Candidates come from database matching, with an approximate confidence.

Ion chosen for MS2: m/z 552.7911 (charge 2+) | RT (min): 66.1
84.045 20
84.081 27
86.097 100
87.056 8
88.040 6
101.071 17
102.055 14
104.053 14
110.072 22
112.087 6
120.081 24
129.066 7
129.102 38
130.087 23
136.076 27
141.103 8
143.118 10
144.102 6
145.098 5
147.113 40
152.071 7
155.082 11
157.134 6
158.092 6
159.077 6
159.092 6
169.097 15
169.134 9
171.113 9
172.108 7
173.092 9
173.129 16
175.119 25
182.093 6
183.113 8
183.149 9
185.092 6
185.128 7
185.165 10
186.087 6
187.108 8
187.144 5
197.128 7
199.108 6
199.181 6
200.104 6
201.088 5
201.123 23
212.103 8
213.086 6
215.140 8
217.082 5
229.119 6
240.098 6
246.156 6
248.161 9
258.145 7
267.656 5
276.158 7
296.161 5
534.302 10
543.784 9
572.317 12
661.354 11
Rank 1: QALMSNLAEK (probable)
PTMs: none | Calculated monoisotopic mass: 1103.5645 Da | Explained intensity: 45% | Bonds covered: 4 of 9 | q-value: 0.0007 | Source protein: Phorbol-ester/DAG-type domain-containing protein (citk-2, Q21025) | Precursor neutral mass: 1103.568 Da
Annotated peaks:
ion	m/z
E-H2O immonium	84.045
K-NH3 immonium	84.081
L/I immonium	86.097
N immonium	87.056
a1	101.071
E immonium	102.055
M immonium	104.053
y1-H2O	129.102
y1-NH3	130.087
y1	147.113
a2	172.108
b2-H2O	182.093
b2	200.104
y2-H2O	258.145
y2	276.158
b3-NH3	296.161
precursor-H2O(2+)	543.784
y6	661.354

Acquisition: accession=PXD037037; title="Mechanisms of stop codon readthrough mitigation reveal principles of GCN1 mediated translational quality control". The study covers Caenorhabditis elegans and Homo sapiens. Proteins were digested with trypsin. How were the spectra acquired? On Q Exactive HF, using HCD.